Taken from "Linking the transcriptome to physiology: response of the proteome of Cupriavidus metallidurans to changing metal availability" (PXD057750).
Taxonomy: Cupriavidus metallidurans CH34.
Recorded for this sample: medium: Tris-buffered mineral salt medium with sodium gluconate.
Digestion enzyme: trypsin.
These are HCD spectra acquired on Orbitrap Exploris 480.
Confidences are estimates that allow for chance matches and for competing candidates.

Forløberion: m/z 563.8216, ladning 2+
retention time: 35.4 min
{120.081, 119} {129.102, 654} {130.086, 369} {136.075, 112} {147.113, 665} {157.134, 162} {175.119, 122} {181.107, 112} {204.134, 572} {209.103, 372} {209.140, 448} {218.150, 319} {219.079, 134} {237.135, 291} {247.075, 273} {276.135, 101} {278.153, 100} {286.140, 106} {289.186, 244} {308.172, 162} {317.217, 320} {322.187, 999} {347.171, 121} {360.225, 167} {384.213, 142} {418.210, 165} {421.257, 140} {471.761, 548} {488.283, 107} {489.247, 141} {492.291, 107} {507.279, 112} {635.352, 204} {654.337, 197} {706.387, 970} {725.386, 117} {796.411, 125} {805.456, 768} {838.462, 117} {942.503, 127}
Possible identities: {"IAHVAFQAAAK": 0.99}
Mods: none | Share of listed intensity explained: 78% | Organism: Cupriavidus metallidurans | Precursor neutral mass: 1125.629 Da
Identified fragments:
F immonium: 120.081
y1-H2O: 129.102
y1-NH3: 130.086
y1: 147.113
a2: 157.134
AH-CO internal: 181.107
AH internal: 209.103
HV-CO internal: 209.140
y2: 218.150
HV internal: 237.135
FQ internal: 276.135
y3: 289.186
AHV internal: 308.172
b3: 322.187
AFQ internal: 347.171
y4: 360.225
b7²⁺: 384.213
AFQA internal: 418.210
b4: 421.257
y9²⁺: 471.761
y5: 488.283
b5: 492.291
y10²⁺: 507.279
y6: 635.352
y7: 706.387
y8: 805.456
b8: 838.462